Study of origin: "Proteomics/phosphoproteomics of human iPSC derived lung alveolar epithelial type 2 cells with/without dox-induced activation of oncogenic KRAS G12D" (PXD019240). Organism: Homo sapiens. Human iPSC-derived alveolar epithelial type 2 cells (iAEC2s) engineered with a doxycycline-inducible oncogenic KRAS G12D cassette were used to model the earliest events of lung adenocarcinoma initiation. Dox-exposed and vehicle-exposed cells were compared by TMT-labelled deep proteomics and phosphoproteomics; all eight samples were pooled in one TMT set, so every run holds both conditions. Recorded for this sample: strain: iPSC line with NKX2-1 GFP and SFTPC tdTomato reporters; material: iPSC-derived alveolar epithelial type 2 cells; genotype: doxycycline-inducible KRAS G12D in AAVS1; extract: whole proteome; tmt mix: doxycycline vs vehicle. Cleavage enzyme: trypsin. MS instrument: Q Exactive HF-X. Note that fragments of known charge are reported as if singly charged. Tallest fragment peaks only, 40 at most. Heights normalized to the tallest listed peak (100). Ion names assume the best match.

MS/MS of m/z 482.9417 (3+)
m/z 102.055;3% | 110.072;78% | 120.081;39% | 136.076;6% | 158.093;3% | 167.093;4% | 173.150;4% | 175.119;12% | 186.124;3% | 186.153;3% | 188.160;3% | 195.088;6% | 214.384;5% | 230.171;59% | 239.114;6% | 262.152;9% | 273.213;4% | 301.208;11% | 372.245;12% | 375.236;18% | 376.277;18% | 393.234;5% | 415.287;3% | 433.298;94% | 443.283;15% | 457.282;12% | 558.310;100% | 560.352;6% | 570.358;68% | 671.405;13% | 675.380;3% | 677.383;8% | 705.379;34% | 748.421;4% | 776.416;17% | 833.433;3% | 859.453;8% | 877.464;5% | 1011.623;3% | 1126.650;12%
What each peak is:
110.072	Imm-H
120.081	Imm-F
167.093	int HG-CO
195.088	int HG
230.171	intact tag
239.114	int TH
273.213	a1
301.208	b1
372.245	b2
376.277	y1
415.287	a3
433.298	y2
443.283	b3
558.310	b4
570.358	y3
671.405	y4
677.383	a5
705.379	b5
748.421	a6
776.416	b6
859.453	b7-H2O
877.464	b7
Best hit: [+229.1629]-AAADFATHGK[+229.1629]
Conf.: firm, 99%
PTMs: a TMT 6/10/11-plex tag on the N-terminus and a TMT 6/10/11-plex tag on K10 | Formula: C59[13C]8H105N15[15N]2O18 | Calculated monoisotopic mass: 1445.8033 Da | Error: +0.0 ppm | Share of listed intensity explained: 84% | Bonds covered: 9 of 9 | Protein's organism: Homo sapiens | Precursor neutral mass: 1445.803 Da | Order not shown by the fragments: none